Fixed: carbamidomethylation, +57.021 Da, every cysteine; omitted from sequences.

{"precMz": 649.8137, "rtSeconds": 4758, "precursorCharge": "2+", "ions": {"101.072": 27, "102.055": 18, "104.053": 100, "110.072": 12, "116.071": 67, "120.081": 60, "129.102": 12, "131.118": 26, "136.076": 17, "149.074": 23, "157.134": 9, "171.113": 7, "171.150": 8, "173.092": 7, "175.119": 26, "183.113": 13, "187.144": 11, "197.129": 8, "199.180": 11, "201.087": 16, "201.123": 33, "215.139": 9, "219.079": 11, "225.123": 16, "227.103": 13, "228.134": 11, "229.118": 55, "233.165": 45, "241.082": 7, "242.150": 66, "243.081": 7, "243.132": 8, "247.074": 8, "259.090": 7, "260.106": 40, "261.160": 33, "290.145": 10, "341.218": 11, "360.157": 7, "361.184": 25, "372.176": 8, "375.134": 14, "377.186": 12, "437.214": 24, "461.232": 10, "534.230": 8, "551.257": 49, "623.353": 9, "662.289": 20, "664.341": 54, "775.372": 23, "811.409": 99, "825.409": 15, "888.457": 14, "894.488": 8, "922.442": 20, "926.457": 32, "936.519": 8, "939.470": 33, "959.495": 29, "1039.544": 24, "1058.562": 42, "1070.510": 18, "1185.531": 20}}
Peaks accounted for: 290.145 y2 +RD, 437.214 y3 +F, 551.257 y4 +N, 664.341 y5 +I, 811.409 y6 +F, 939.470 y7 +Q, 1070.510 y8 +M, 1185.531 y9 +D, 229.118 b2 +LD, 360.157 b3 +M, 534.230 y4-17, 922.442 y7-17, 461.232 y7-18^2+, 201.123 a2, 219.079 int(DM-28), 228.134 int(IN), 247.074 int(DM), 260.106 int(MQ), 375.134 int(DMQ), 101.072 immonium Q, 104.053 immonium M, 120.081 immonium F
ID: LDMQFINFRD
Confidence: 0.99
Lower-ranked matches: -
PTMs: none; Elemental formula: C58H87N15O17S; Theoretical neutral mass: 1297.6125 Da; Matched intensity: 47%; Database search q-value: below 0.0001; Neutral mass: 1297.613 Da; Order not fixed by the main ion series: R9-D10
Further peaks fit a co-eluting peptide: FLITSDTIFSR [z=2] - 175.119 y1, 261.160 b2, 623.353 y5, 825.409 y7, 926.457 y8, 1039.544 y9

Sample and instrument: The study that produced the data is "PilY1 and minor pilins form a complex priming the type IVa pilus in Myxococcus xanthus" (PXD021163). This sample is of Myxococcus xanthus DK 1622 origin. Recorded for this sample: strain: DK1622 derivative. Cleaved with trypsin. Run on Q Exactive.